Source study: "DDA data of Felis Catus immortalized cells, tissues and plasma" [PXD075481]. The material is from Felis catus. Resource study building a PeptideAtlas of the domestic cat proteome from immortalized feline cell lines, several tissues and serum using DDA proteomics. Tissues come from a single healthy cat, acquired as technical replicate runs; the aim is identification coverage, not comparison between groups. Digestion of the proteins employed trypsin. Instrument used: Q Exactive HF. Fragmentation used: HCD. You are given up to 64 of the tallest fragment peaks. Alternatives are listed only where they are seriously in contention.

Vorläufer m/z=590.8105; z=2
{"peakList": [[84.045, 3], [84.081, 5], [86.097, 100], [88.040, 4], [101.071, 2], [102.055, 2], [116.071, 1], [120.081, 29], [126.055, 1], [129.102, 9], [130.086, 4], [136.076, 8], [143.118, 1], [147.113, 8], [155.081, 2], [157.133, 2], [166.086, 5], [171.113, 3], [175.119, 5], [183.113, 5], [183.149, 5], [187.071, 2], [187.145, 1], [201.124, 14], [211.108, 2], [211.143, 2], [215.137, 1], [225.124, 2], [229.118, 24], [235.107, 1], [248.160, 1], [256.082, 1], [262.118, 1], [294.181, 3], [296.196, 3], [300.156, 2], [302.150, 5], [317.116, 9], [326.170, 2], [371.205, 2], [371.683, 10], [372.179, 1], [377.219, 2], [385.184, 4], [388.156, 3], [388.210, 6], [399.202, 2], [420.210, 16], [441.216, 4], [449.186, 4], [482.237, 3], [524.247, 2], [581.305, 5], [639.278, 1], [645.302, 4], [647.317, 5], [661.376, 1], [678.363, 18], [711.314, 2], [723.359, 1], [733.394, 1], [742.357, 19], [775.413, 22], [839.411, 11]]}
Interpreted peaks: y1 +K (147.113), y2 +F (294.181), y3 +M(ox) (441.216), y5 +GF (645.302), y6 +P (742.357), y6 2+ (371.683), y7 +P (839.411), y7 2+ (420.210), b2 +LD (229.118), y1-H2O (129.102), y1-NH3 (130.086), y3-CH4SO (377.219), y5-CH4SO (581.305), y6-CH4SO (678.363), y7-CH4SO (775.413), y7-CH4SO 2+ (388.210), b2-H2O (211.108), a2 (201.124), int(PG) (155.081), int(LP-CO) (183.149), int(LP) (211.143), int(PGF) (302.150), int(DLP) (326.170), int(PPGF) (399.202), int(PGFM(ox)) (449.186), K-NH3 immonium (84.081), L/I immonium (86.097), D immonium (88.040), F immonium (120.081)
Candidates, best first:
1) LDLPPGFM(ox)FK (prob. 99%)
PTMs: oxidation on M8; Molecular formula: C57H85N11O14S; Share of listed intensity explained: 79%; Bond coverage: 7 of 9; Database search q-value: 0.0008; Organism: Felis catus; Stretches of unproven order: L1-D2, G6-F7